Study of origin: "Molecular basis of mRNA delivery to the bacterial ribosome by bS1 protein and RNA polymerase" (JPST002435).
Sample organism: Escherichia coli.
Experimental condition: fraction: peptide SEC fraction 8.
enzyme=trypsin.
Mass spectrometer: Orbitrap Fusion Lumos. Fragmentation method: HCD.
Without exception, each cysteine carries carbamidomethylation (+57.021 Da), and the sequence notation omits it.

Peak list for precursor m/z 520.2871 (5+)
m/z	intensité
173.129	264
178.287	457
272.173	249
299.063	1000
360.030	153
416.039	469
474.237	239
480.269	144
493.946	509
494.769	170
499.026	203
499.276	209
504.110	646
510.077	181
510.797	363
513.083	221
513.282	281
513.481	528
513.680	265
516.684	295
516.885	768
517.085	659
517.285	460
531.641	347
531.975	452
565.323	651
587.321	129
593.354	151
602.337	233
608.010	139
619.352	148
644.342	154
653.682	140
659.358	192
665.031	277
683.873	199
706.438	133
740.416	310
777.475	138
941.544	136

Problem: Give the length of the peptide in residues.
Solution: Its length is 23 residues.

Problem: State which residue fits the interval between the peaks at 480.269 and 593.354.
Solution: Delta = 113.085; match: leucine or isoleucine (L/I) (residue mass 113.084).

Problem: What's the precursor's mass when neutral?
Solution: The value is 2596.399 Da, the product of (m/z − 1.00728) and 5.

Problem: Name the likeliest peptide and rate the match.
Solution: QYLSIGNQTILEHSVHALLAHPR (prob. 99%)

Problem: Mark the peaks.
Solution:
272.173 y2
474.237 b4-H2O
480.269 y4
493.946 y13^3
516.684 p-H2O^5
516.885 p-NH3^5
517.085 p-NH3^5+i
517.285 p-NH3^5+2i
531.641 y14^3
531.975 y14^3+i
565.323 y15^3
587.321 b5-H2O
593.354 y5
608.010 y16^3
619.352 y11^2
644.342 b6-H2O
665.031 y18^3
683.873 y12^2
706.438 y6
740.416 y13^2
777.475 y7